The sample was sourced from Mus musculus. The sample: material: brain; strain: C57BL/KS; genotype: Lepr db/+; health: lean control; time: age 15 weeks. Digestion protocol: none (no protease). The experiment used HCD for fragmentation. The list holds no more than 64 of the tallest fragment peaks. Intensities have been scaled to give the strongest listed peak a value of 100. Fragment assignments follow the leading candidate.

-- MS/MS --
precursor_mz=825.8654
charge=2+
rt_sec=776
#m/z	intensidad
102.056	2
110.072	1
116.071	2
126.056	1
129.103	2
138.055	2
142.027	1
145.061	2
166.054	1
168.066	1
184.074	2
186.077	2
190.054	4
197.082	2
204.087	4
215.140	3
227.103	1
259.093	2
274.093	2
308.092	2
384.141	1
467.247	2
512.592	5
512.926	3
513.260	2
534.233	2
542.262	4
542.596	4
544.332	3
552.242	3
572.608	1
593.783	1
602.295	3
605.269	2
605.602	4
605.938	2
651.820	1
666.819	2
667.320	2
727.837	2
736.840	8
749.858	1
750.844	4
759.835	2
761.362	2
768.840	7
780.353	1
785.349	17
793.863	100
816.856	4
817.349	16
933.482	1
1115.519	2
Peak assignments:
793.863,p-CH4SO++
817.349,p-NH3++
816.856,p-H2O++
190.054,b1
602.295,y12++
544.332,y4
759.835,b14++
102.056,E immonium
667.320,y13++ isotope
666.819,y13++
1115.519,y11-NH3
593.783,y12-NH3++
384.141,b3-CH4SO
Ranking: {"(+42.01)-M(+15.99)EEASGSAGNDRVRN": "highly likely"}
Modifications: acetylation on the N-terminus and oxidation on M1; Chemical formula: C62H103N23O28S; Monoisotopic mass: 1649.7064 Da; Precursor mass error: +6.0 ppm; Share of listed intensity explained: 55%; Bond coverage: 5 of 14; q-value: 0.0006; From protein: Vesicle-associated membrane protein 8 (Vamp8, O70404); Protein positions: 1-15; Organism: Mus musculus; Precursor neutral mass: 1649.716 Da; Order not shown by the fragments: A4-D11, R12-R14